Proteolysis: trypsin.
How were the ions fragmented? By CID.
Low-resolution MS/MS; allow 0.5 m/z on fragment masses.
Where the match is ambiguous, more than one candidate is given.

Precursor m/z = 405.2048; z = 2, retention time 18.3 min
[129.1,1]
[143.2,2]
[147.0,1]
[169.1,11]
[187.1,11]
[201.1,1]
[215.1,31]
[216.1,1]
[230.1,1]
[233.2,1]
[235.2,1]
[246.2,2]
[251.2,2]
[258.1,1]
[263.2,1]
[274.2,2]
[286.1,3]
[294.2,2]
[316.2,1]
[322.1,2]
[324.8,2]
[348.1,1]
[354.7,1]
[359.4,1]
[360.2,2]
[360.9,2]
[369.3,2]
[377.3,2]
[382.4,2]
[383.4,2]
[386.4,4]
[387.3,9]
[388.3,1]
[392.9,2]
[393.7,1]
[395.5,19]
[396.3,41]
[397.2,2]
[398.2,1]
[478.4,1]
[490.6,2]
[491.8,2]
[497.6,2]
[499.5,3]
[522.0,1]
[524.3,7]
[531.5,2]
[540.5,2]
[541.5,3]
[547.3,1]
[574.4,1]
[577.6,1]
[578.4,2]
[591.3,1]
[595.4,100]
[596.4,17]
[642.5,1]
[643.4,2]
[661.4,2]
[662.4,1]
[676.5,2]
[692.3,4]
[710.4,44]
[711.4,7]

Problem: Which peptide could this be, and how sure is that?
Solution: {"VDAETFK": "99%"}

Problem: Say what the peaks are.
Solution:
395.5  y3
524.3  y4
595.4  y5
710.4  y6
215.1  b2
286.1  b3
692.3  y6-H2O
187.1  a2
387.3  a4
396.3  parent-H2O²⁺
596.4  y5+i
711.4  y6+i